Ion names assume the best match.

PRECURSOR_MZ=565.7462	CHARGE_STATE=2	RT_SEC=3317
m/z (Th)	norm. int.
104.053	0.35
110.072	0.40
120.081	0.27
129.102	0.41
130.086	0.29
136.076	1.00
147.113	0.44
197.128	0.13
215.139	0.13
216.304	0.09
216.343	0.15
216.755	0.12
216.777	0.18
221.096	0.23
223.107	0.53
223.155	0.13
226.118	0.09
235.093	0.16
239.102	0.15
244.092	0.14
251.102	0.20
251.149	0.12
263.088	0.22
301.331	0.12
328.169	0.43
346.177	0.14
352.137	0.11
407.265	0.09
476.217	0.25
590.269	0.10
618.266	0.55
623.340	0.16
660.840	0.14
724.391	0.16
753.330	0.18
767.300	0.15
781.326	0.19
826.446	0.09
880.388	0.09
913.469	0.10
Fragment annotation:
* 104.05 = imm(M)
* 129.10 = y1-H2O
* 130.09 = y1-NH3
* 136.08 = imm(Y)
* 147.11 = y1
* 223.11 = a2
* 251.10 = b2
* 346.18 = b3-H2O
* 476.22 = y4
* 767.30 = y7
* 880.39 = y8
Top hit: SYLSGM[Oxidation]PECK
Probability correct: 90%
Alternative assignments: none in contention
Formula: C47H75N11O17S2
Calculated monoisotopic mass: 1129.4784 Da
Measured neutral mass: 1129.478 Da
Order not shown by the fragments: S1-Y2, S4-M6, P7-C9
Probably co-isolated: TRDMGGYSTTTDFIK [z=3] - y3 407.27, b6 618.27, y5 623.34, y6 724.39, b7 781.33

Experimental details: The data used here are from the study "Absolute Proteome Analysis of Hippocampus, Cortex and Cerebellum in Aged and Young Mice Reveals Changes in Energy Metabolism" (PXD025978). Source species: Mus musculus. Recorded for this sample: strain: C57BL/10J; extract: SDS lysate, MED FASP LysC and trypsin digest. The digest was prepared with trypsin. Instrument: Q Exactive HF (fragmentation by HCD).